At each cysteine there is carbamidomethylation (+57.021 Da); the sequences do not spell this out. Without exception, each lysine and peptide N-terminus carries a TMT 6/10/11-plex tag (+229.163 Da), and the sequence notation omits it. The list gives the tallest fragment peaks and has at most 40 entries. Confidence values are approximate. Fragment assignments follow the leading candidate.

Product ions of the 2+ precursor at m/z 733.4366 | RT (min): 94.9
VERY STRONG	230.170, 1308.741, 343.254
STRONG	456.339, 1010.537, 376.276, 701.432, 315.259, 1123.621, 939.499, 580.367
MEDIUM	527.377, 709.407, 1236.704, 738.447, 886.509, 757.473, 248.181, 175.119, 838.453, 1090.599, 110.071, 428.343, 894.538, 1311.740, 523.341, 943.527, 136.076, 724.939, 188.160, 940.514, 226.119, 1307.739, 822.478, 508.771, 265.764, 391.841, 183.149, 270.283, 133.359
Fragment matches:
m/z 376.28: y1
m/z 523.34: y2
m/z 580.37: y3
m/z 709.41: y4
m/z 838.45: y5
m/z 939.50: y6
m/z 1010.54: y7
m/z 1123.62: y8
m/z 343.25: b1
m/z 456.34: b2
m/z 527.38: b3
m/z 757.47: b5
m/z 886.51: b6
m/z 943.53: b7
m/z 1090.60: b8
m/z 315.26: a1
m/z 428.34: a2
m/z 230.17: whole tag
Sequence: LIATEEGFK
Confidence: firm, 99%
PTMs: only the fixed ones
Explained intensity: 62%
Cleavages seen: 8 of 8
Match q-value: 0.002
Protein match: Galectin (A0ABI8AAP9)
Protein positions: 94-102
Protein's organism: Felis catus
Termini: one end was not made by the enzyme
Order not fixed by the main ion series: none

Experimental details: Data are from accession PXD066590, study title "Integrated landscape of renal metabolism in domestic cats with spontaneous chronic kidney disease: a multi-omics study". Sample from Felis catus. Sample details: material: kidney medulla. Proteolysis was carried out with trypsin. Source instrument: Orbitrap Fusion Lumos.